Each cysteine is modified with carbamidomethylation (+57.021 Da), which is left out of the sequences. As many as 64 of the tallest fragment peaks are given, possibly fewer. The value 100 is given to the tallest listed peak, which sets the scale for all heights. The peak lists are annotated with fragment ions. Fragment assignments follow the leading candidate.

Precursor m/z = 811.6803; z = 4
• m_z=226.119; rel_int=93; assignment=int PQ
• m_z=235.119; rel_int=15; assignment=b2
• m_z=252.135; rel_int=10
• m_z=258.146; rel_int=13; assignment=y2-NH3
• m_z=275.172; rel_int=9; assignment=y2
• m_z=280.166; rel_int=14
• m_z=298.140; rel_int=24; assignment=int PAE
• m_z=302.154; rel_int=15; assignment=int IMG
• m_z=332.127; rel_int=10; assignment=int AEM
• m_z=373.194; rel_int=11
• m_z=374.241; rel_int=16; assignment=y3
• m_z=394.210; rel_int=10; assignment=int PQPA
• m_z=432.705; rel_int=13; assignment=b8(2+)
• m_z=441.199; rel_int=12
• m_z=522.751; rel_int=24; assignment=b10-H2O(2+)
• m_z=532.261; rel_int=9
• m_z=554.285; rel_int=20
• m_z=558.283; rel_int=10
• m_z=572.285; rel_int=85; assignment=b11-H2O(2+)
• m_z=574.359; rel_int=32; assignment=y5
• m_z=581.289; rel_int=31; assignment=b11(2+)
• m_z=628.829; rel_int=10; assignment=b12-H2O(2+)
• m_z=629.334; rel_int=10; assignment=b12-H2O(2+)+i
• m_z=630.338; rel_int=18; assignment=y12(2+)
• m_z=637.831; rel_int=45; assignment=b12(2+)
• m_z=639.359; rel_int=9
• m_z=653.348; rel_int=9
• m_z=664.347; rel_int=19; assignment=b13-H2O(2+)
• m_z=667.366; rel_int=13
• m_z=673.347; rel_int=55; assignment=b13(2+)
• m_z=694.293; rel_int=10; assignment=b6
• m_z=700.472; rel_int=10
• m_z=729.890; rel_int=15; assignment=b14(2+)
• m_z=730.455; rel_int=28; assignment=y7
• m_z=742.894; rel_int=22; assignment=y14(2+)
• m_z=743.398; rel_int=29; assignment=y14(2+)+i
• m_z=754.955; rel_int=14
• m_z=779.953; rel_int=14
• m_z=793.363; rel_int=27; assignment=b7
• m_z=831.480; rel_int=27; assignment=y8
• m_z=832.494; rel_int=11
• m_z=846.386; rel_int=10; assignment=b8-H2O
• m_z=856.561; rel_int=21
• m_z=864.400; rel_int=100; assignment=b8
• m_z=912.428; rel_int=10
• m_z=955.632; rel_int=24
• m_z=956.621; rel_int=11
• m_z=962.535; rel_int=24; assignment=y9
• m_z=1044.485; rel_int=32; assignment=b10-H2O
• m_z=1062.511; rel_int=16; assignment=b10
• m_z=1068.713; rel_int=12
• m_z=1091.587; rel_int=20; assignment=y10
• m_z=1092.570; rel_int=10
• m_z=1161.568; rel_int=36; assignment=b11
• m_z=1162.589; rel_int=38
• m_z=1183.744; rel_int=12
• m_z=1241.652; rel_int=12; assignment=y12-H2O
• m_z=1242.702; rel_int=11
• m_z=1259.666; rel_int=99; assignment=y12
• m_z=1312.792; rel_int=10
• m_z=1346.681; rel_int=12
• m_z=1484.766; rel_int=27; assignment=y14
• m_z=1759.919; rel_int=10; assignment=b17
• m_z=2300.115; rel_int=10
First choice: HPALCDVAPTVLAIMGLPQPAEMTGVSIVQK (0.99)
Molecular formula: C143H239N37O42S3 | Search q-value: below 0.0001 | Precursor neutral mass: 3242.692 Da

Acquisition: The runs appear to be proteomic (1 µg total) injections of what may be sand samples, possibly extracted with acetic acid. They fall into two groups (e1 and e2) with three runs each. Protease: trypsin. Fragmentation: HCD.